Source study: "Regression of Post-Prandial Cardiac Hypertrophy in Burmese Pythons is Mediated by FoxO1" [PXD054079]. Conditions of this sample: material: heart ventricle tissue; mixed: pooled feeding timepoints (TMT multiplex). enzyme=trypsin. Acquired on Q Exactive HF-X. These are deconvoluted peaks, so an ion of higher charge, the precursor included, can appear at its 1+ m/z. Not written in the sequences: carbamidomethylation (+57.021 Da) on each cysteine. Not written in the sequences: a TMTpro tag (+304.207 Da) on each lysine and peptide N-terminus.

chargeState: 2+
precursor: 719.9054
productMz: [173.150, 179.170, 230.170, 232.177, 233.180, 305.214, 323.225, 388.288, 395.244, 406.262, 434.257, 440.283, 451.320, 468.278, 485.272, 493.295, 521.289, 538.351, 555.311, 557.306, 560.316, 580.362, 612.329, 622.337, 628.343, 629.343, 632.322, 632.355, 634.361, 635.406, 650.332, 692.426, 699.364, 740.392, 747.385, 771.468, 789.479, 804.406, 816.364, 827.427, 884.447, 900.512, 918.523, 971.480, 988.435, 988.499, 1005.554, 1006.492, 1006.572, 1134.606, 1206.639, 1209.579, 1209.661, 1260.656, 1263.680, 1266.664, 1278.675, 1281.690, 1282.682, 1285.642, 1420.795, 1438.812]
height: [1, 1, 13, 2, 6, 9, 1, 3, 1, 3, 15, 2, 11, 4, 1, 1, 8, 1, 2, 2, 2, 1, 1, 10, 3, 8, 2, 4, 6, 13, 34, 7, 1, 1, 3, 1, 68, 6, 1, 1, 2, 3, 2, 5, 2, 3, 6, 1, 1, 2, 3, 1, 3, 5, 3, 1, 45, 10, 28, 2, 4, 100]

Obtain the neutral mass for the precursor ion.
1437.796 Da. Working: subtract the proton mass 1.00728 from the m/z, then multiply by 2.

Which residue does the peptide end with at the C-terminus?
Lysine (K).

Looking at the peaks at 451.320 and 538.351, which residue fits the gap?
The separation is 87.031, consistent with serine (S) at residue mass 87.032.

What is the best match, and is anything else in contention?
ESEPGPSK (0.99)

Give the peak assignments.
mz,ion
305.214,intact tag
395.244,y5(2+)
406.262,a1
434.257,b1
451.320,y1
493.295,a2
521.289,b2
538.351,y2
622.337,a3
632.322,b3-H2O
635.406,y3
650.332,b3
692.426,y4
747.385,b4
771.468,y5-H2O
789.479,y5
804.406,b5
900.512,y6-H2O
918.523,y6
988.499,b7
1005.554,y7
1006.572,y7+i
1438.812,precursor

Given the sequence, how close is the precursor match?
m/z calculated: 719.9053. Resulting error: +0.1 ppm.

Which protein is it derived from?
ubiquitinyl hydrolase 1 (USP28, A0A9F3QSL9), residues 316 to 323.